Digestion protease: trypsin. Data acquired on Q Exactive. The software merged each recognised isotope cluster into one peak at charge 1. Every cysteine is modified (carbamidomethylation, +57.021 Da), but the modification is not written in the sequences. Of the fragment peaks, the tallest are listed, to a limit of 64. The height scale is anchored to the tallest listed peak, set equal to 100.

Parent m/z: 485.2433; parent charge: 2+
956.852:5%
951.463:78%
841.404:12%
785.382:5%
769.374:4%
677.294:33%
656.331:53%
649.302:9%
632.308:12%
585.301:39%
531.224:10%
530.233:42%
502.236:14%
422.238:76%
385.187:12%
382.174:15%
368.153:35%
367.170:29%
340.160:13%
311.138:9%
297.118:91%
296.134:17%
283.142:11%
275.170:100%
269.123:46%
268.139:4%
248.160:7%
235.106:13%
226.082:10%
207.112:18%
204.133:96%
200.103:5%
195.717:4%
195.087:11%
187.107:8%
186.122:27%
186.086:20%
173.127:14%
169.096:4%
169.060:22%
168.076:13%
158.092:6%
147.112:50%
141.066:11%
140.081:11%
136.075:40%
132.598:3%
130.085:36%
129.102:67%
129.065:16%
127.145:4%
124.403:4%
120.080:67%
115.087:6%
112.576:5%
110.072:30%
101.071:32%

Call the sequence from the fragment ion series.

Neutral precursor mass: 968.472 Da, from m/z 485.2433 at charge 2+.

y ions in order from the C-terminus, measured from water plus a proton (19.018):
y1 147.112: +128.094 = K
y2 204.133: +57.021 = G
y3 275.170: +71.037 = A
y4 422.238: +147.068 = F
y5 585.301: +163.063 = Y
y6 656.331: +71.030 = A
End of the y ladder to MH+: 313.15 = residues left unassigned

Reading, N- to C-terminus: [gap 313.15]AYFAGK (unresolved stretches are given as masses).

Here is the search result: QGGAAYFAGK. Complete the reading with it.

QGGA weighs 313.139, for the gap of 313.15.
Peptide mass: 968.472 Da (calculated).

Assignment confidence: 99%
Peak annotations: y3 (275.170), y2 (204.133), b4-NH3 (297.118), y4 (422.238), y1-H2O (129.102), immonium F (120.080), y6 (656.331), y1 (147.112), b6-H2O (530.233), immonium Y (136.075), y5 (585.301), y1-NH3 (130.085), b5-NH3 (368.153), b7-H2O (677.294), a1 (101.071), b5-H2O (367.170), y2-H2O (186.122), b2-NH3 (169.060), b2 (186.086), AY-CO internal (207.112), b4-H2O (296.134), GA internal (129.065), AYF internal (382.174), AY internal (235.106), b2-H2O (168.076), YF-CO internal (283.142), b3-NH3 (226.082), YF internal (311.138), y2-NH3 (187.107), a2 (158.092), GAA internal (200.103)